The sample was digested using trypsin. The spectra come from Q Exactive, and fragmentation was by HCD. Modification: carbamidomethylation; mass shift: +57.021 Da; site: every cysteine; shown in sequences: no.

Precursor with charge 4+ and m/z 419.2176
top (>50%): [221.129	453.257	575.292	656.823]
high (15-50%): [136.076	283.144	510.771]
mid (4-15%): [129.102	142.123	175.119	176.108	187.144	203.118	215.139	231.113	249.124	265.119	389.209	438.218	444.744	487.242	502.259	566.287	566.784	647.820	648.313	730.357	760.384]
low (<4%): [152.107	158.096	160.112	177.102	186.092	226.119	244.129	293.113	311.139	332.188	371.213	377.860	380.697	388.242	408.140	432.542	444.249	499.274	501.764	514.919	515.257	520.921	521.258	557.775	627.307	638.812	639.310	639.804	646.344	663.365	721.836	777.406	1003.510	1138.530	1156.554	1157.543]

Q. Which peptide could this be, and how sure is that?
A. ITFYEDKNFQGRR
Certainty: 99%
Alternative assignments: -

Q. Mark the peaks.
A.
- 175.119: y1 +R
- 388.242: y3 +GR
- 663.365: y5 +FQ
- 332.188: y5^2
- 777.406: y6 +N
- 389.209: y6^2
- 453.257: y7^2 +K
- 510.771: y8^2 +D
- 575.292: y9^2 +E
- 656.823: y10^2 +Y
- 438.218: y10^3
- 730.357: y11^2 +F
- 487.242: y11^3
- 520.921: y12^3 +T
- 215.139: b2 +IT
- 371.213: y3-NH3
- 499.274: y4-NH3
- 646.344: y5-NH3
- 760.384: y6-NH3
- 380.697: y6-NH3^2
- 444.744: y7-NH3^2
- 1003.510: y8-NH3
- 501.764: y8-H2O^2
- 502.259: y8-NH3^2
- 566.287: y9-H2O^2
- 566.784: y9-NH3^2
- 647.820: y10-H2O^2
- 648.313: y10-NH3^2
- 187.144: a2
- 221.129: int. TF-CO
- 231.113: int. TF-H2O
- 244.129: int. DK
- 249.124: int. TF
- 265.119: int. YE-CO
- 283.144: int. FY-CO
- 293.113: int. YE
- 311.139: int. FY
- 408.140: int. YED
- 136.076: imm Y
- 521.258: y12^3 M+1

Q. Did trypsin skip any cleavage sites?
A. Number missed: 2, directly after K7 and R12.

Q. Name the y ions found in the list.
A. y1, y3, y5, y6, y7, y8, y9, y10, y11 and y12.